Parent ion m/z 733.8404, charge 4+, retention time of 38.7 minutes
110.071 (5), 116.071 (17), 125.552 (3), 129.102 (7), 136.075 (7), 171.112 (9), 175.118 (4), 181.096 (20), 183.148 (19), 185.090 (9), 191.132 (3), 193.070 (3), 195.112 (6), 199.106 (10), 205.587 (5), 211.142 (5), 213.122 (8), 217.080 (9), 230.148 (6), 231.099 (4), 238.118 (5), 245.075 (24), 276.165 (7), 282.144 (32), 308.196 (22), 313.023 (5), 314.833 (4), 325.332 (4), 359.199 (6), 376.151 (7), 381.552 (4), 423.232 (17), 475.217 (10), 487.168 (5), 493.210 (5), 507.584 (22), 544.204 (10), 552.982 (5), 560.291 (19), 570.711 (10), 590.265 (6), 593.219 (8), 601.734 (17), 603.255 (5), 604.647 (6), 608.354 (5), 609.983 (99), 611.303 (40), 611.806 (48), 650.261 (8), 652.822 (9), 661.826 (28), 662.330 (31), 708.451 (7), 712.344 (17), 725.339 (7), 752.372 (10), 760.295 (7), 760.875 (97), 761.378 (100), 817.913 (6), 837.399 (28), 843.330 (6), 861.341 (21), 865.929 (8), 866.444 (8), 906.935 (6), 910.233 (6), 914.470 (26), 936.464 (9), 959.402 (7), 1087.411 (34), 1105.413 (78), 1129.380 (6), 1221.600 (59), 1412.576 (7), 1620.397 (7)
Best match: DETKEEEEDPPLPTTPTSVNYHFTR [0.99]
Modified residues: none
Formula: C127H190N32O48
Theoretical neutral mass: 2931.3410 Da
Share of listed intensity explained: 79%
Backbone bonds with an ion: 16 of 24
Organism: Homo sapiens
Neutral mass: 2931.332 Da
Order not fixed by the main ion series: D1-E2, T3-E5, E8-D9, P16-S18, N20-Y21
Ions assigned: y13^2 13C at 761.378, y16^3 at 609.983, y13^2 at 760.875, b9 at 1105.413, y10 at 1221.600, y10^2 13C at 611.806, y10^2 at 611.303, b9-H2O at 1087.411, y11^2 13C at 662.330, y6 at 837.399, y11^2 at 661.826, y16^2 at 914.470, b2 at 245.075, y13^3 at 507.584, int. PPL at 308.196, b7 at 861.341, int. PT-H2O at 181.096, y4 at 560.291, int. PL-CO at 183.148, y3 at 423.232, y12^2 at 712.344, b10^2 at 601.734, y13-NH3^2 at 752.372, b9-H2O^2 at 544.204, int. PT at 199.106, y11-H2O^2 at 652.822, y7 at 936.464, a2 at 217.080, int. PT-CO at 171.112, b11^2 at 650.261, b10-NH3^2 at 593.219, y2 at 276.165, imm(Y) at 136.075, int. PP at 195.112, b7-H2O at 843.330, int. TK at 230.148, b5 at 603.255, int. PL at 211.142, imm(H) at 110.071, y1 at 175.118

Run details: The sample was sourced from Homo sapiens. Which fragmentation method? HCD.